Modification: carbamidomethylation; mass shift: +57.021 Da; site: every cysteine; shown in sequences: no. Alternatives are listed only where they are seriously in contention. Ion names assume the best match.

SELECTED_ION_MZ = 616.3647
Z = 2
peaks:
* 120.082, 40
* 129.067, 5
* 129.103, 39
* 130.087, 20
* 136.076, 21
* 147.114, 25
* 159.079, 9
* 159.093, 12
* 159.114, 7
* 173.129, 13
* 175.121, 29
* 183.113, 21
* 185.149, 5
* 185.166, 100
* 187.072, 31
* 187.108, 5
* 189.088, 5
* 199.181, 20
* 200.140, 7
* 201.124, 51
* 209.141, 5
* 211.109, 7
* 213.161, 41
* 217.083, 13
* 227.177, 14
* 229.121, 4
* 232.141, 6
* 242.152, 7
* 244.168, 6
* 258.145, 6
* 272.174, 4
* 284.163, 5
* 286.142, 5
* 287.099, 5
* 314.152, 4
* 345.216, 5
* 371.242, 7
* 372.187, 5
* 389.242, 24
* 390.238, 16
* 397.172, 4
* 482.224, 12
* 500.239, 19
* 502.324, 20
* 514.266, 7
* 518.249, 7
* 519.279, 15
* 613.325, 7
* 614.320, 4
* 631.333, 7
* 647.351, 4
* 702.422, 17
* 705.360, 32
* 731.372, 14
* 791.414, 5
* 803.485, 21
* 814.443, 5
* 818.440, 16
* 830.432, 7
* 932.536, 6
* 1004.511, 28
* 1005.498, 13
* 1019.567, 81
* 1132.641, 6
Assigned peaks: 147.114 -> y1, 389.242 -> y3, 502.324 -> y4, 803.485 -> y7, 932.536 -> y8, 1019.567 -> y9, 213.161 -> b2, 631.333 -> b6, 129.103 -> y1-H2O, 130.087 -> y1-NH3, 258.145 -> y2-H2O, 613.325 -> b6-H2O, 185.166 -> a2
Assignment: VLSETTVILEK
Chance of being right: 99%
Molecular formula: C55H98N12O19
Intensity explained: 39%
Backbone bonds with an ion: 7 of 10
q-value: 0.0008
Species: Arabidopsis thaliana
Residues the ladder does not order: V1-L2, L9-E10

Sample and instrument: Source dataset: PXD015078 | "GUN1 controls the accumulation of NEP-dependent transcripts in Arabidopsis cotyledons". Species of origin: Arabidopsis thaliana. Proteins were subjected to digestion with trypsin. Instrument for these spectra: Q Exactive.